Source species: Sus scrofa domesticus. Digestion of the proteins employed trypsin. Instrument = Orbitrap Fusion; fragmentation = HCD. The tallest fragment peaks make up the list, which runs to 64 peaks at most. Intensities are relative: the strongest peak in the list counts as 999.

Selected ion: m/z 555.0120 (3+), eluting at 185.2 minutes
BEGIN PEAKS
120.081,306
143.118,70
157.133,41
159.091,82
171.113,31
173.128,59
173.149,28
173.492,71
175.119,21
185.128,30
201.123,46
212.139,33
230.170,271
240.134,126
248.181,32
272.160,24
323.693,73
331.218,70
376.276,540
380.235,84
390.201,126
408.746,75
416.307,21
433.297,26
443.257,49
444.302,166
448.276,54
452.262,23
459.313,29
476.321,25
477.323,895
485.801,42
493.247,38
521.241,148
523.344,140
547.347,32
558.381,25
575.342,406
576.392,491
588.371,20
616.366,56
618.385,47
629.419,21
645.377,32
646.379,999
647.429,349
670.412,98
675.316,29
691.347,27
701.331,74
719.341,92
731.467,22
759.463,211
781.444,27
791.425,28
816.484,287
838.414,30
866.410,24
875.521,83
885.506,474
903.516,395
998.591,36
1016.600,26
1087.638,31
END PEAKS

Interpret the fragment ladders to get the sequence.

The precursor's neutral mass is 1662.014 Da, given m/z 555.0120 and charge 3+.

y series read C-terminus first; origin at water plus a proton (19.018):
y1 376.276: +357.258 = K(+229.16)
y2 477.323: +101.047 = T
y3 576.392: +99.069 = V
y4 647.429: +71.037 = A
From the last y ion to the intact peptide (MH+): 1015.59 = unidentified residues

b ladder, starting at 1.007 for a proton, read from the N-terminus:
b1 331.218: +330.211 = T with the terminal +229.16
b2 444.302: +113.084 = L/I
b3 575.342: +131.040 = M
b4 646.379: +71.037 = A
b5 759.463: +113.084 = L/I
b6 816.484: +57.021 = G
b7 903.516: +87.032 = S
b8 1016.600: +113.084 = L/I
b9 1087.638: +71.038 = A
Remaining mass between the last b ion and MH+ - H2O: 557.37 = unidentified residues

Matched to [TMT6plex]-TLMALGSLAVTK[TMT6plex], 1662.016 Da calc. The ladders do not distinguish L from I.

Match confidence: 99%
Annotation:
- 143.118: LG-CO internal
- 157.133: AL-CO internal
- 171.113: LG internal
- 173.128: SL-CO internal
- 185.128: AL internal
- 201.123: SL internal
- 230.170: intact tag
- 272.160: SLA internal
- 331.218: b1
- 376.276: y1
- 416.307: a2
- 444.302: b2
- 459.313: y2-H2O
- 477.323: y2
- 547.347: a3
- 558.381: y3-H2O
- 575.342: b3
- 576.392: y3
- 618.385: a4
- 629.419: y4-H2O
- 646.379: b4
- 647.429: y4
- 731.467: a5
- 759.463: b5
- 816.484: b6
- 875.521: a7
- 885.506: b7-H2O
- 903.516: b7
- 998.591: b8-H2O
- 1016.600: b8
- 1087.638: b9